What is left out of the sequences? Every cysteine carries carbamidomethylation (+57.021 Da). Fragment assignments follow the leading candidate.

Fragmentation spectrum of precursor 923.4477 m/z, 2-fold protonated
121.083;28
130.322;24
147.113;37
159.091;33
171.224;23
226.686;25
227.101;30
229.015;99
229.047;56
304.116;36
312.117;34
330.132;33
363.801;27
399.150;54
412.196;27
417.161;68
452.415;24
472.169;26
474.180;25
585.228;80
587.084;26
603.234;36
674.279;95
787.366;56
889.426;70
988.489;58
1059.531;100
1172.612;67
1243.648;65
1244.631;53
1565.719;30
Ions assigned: y1+ (147.113) | y8+ (889.426) | y9+ (988.489) | y10+ (1059.531) | y11+ (1172.612) | y12+ (1243.648) | b3+ (330.132) | b4+ (417.161) | b5+ (603.234) | b6+ (674.279) | b7+ (787.366) | b3-H2O+ (312.117) | b4-H2O+ (399.150) | b5-H2O+ (585.228) | int(TDS) (304.116) | immonium W (159.091)
Top hit: [Acetyl]-ATDSWALAVDEQEAAVK
Match confidence: very high
PTMs: acetylation on the N-terminus
Elemental formula: C80H124N20O30
Calculated mass: 1844.8792 Da
Precursor mass error: +0.9 ppm
Cleavages seen: 8 of 16
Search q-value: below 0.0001
Protein: ATP-dependent RNA helicase DDX19A (DDX19A, Q9NUU7)
Location: 2-18
Neutral mass: 1844.881 Da
Stretches of unproven order: A1-D3, D10-V16

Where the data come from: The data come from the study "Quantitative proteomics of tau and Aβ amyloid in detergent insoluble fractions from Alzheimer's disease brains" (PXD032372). Sample source (organism): Homo sapiens. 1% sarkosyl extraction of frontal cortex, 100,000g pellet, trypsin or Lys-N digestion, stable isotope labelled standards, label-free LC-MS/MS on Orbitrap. Sample details: material: frontal cortex; clinical group: Alzheimer's disease. Digestion of the proteins employed trypsin. Tandem mass spectra were obtained on Orbitrap Eclipse by means of HCD fragmentation.